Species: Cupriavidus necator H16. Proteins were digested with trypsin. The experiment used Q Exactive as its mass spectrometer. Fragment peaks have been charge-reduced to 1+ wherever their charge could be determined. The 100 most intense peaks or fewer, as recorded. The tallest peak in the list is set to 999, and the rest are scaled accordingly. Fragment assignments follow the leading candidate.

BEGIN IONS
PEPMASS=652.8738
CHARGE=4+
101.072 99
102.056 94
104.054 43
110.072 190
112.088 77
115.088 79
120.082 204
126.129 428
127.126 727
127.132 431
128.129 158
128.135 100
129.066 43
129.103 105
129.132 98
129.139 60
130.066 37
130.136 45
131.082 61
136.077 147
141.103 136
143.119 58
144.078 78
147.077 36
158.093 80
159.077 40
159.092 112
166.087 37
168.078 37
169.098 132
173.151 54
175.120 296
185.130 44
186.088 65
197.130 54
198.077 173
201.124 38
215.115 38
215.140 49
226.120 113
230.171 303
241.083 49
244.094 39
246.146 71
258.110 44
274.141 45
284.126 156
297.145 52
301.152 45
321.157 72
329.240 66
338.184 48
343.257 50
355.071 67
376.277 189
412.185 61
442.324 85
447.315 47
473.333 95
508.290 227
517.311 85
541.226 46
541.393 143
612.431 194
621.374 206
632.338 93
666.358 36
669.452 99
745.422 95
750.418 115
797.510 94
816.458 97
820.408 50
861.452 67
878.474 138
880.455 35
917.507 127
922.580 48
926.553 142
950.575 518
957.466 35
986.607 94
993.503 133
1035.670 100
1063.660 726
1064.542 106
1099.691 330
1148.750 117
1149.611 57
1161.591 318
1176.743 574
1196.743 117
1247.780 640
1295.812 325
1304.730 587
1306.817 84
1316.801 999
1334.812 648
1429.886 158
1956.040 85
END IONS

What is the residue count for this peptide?
19 amino acid residues.

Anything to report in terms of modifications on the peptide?
Yes, record a TMT 6/10/11-plex tag on the N-terminus and a TMT 6/10/11-plex tag on K2.

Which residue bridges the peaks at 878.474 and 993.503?
The observed gap, 115.029, agrees with the residue mass of aspartate (D), 115.027.

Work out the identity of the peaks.
ion	m/z
y1 +R	175.120
y2 +Y	338.184
y4 +GL	508.290
y5 +I	621.374
y6 +E	750.418
y7 +Q	878.474
y8 +D	993.503
y9 +A	1064.542
y10 +P	1161.591
b4	950.575
b5 +I	1063.660
b6 +I	1176.743
b7 +A	1247.780
b8 +S	1334.812
y1-NH3	158.093
y2-NH3	321.157
y7-NH3	861.452
b8-H2O	1316.801
b9-H2O	1429.886
a4	922.580
a5	1035.670
a6	1148.750
a8	1306.817
int. AS-CO	131.082
int. PA-CO	141.103
int. AS	159.077
int. PA	169.098
int. IA	185.130
int. SI	201.124
int. DQ	244.094
int. QE	258.110
int. PAD	284.126
int. PADQ	412.185
int. PADQE	541.226
imm. Q	101.072
imm. E	102.056
imm. R-NH3	112.088
imm. Y	136.077
intact tag	230.171
reporter ion	126.129
reporter ion	127.126
reporter ion	127.132
reporter ion	128.129
reporter ion	128.135
reporter ion	129.132
reporter ion	129.139
reporter ion	130.136

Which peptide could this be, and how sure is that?
1. [TMT6plex]-YK[TMT6plex]AEIIASIPADQEIGLYR (prob. 99%)